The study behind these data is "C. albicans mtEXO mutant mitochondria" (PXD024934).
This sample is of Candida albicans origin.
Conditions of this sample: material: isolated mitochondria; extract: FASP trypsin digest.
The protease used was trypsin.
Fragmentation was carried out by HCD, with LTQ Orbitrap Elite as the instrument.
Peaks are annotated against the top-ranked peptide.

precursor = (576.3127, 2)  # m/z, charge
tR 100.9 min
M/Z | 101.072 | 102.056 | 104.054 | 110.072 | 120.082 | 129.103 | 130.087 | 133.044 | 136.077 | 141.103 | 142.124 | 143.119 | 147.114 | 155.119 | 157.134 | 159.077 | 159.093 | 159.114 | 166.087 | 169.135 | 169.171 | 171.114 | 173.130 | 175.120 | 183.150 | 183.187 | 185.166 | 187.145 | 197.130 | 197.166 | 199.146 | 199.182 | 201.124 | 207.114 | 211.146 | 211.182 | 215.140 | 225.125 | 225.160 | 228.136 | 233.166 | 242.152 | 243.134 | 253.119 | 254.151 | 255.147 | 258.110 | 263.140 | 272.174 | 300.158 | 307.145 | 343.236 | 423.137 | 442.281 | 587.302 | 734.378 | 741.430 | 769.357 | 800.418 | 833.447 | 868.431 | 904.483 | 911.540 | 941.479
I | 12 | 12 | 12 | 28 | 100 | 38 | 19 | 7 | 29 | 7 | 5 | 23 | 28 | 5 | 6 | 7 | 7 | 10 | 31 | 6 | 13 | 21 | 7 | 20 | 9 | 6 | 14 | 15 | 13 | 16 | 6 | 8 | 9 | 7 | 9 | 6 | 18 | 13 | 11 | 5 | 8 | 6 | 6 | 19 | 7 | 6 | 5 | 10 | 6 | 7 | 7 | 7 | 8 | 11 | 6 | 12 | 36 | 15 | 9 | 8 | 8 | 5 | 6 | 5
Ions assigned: 147.11 is y1 +K, 769.36 is y6, 868.43 is y7 +V, 171.11 is b2 +VA, 129.10 is y1-H2O, 130.09 is y1-NH3, 143.12 is a2, 120.08 is Imm-F, 133.04 is Imm-C(cam)
Best candidate: VALVC(+57.02)FDLSK (90%)
Mods: carbamidomethylation on C5
Chemical formula: C52H86N12O15S
Calculated monoisotopic mass: 1150.6056 Da
Error: +4.5 ppm
Intensity explained: 31%
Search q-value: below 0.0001
From protein: Rab family GTPase (YPT53, Q5A2B1)
Taxon: Candida albicans
Measured neutral mass: 1150.611 Da
Order not fixed by the main ion series: V1-A2, C5-S9